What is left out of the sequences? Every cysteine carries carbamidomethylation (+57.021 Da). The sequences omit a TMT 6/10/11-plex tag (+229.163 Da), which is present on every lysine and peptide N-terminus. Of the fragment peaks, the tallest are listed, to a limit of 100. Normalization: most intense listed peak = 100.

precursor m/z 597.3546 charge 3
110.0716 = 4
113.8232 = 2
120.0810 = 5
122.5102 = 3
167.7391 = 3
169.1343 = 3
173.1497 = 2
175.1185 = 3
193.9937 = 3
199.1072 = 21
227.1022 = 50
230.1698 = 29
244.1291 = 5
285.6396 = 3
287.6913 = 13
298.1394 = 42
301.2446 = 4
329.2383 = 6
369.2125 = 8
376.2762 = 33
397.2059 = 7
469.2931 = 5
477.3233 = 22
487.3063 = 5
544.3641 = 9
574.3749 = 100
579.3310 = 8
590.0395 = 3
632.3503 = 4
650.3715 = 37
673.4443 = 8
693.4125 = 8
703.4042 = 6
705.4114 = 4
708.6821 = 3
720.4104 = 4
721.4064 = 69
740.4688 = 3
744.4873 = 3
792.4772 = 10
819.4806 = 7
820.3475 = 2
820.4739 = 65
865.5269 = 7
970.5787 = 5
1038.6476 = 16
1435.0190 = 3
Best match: TFTAAVPEAVPTK
Est. probability: 99%
Elemental formula: C77[13C]8H138N16[15N]2O23; Theoretical neutral mass: 1789.0391 Da; Mass error: +1.6 ppm; Share of listed intensity explained: 83%; Precursor neutral mass: 1789.042 Da; Stretches of unproven order: T1-T3, P7-E8
Ions assigned:
y1 +K 376.2762
y2 +T 477.3233
y3 +P 574.3749
y3^2 287.6913
y4 +V 673.4443
y5 +A 744.4873
y7 +PE 970.5787
b3 +TFT 579.3310
b4 +A 650.3715
b5 +A 721.4064
b6 +V 820.4739
b5-18 703.4042
a5 693.4125
a6 792.4772
internal PT 199.1072
internal PE 227.1022
internal TAA 244.1291
internal PEA 298.1394
internal AVPT 369.2125
internal AVPE 397.2059
imm(F) 120.0810
intact tag 230.1698

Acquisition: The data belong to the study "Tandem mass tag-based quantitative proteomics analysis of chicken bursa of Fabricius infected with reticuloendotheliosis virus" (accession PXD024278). The sample originates from Gallus gallus. Digested with trypsin. The instrument in this experiment was Q Exactive Plus; ions were fragmented by HCD.